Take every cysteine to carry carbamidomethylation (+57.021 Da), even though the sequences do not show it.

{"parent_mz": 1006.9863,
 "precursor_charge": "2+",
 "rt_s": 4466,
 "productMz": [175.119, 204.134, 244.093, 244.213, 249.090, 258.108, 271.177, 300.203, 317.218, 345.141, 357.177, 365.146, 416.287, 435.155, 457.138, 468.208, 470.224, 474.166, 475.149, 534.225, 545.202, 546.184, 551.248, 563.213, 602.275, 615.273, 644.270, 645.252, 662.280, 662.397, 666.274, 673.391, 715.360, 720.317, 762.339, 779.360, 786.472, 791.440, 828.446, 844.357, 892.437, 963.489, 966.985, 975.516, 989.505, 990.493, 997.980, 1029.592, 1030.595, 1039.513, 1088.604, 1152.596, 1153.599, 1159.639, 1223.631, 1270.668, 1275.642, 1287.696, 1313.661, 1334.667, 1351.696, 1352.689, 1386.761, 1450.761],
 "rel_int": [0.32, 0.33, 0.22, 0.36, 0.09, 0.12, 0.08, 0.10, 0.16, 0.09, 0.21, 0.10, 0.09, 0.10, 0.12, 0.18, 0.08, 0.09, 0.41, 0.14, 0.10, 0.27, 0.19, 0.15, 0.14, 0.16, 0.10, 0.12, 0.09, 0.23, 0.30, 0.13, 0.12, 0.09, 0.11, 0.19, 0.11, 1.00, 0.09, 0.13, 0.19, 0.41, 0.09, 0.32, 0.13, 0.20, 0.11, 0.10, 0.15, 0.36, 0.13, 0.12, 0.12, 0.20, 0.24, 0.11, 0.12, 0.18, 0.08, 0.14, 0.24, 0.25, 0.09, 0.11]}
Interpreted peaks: 244.09 = b2, 345.14 = b3, 357.18 = internal-LDQ, 435.16 = internal-DTM[Oxidation]A, 474.17 = b4-H2O, 475.15 = b4-NH3, 534.23 = y4-NH3, 545.20 = b5-H2O, 546.18 = b5-NH3, 551.25 = y4, 563.21 = b5, 602.28 = y5-CH4SO, 644.27 = b6-H2O, 645.25 = b6-NH3, 662.28 = b6, 666.27 = y5, 715.36 = y6-CH4SO, 762.34 = y6-NH3, 779.36 = y6, 828.45 = y7-CH4SO, 844.36 = b8-NH3, 892.44 = y7, 975.52 = y8-CH4SO, 997.98 = precursor-H2O(2+), 1039.51 = y8, 1088.60 = y9-CH4SO, 1152.60 = y9, 1153.60 = y9 M+1, 1159.64 = y10-CH4SO, 1223.63 = y10, 1287.70 = y11-CH4SO, 1334.67 = y11-NH3, 1351.70 = y11, 1352.69 = y11 M+1, 1386.76 = y12-CH4SO, 1450.76 = y12
Proposed peptide: QDTM[Oxidation]AVQAIFLLDQM[Oxidation]EK [very high, 99%]
PTMs: oxidation on M4 and oxidation on M15; Molecular formula: C86H141N21O30S2; Calculated monoisotopic mass: 2011.9595 Da; From protein: Nucleolar protein 56 (EHI_122740, C4M5N2); Organism: Entamoeba histolytica; Neutral mass: 2011.958 Da

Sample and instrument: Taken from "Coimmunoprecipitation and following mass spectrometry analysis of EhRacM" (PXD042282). The sample under study is from Entamoeba histolytica HM-1:IMSS. Recorded for this sample: strain: HM-1:IMSS; material: trophozoites; genotype: HA-EhRacM overexpression; treatment: DSP crosslinking; medium: BIS medium; extract: anti-HA co-immunoprecipitation eluate. Proteolytic enzyme: trypsin. Run on Orbitrap Fusion Lumos.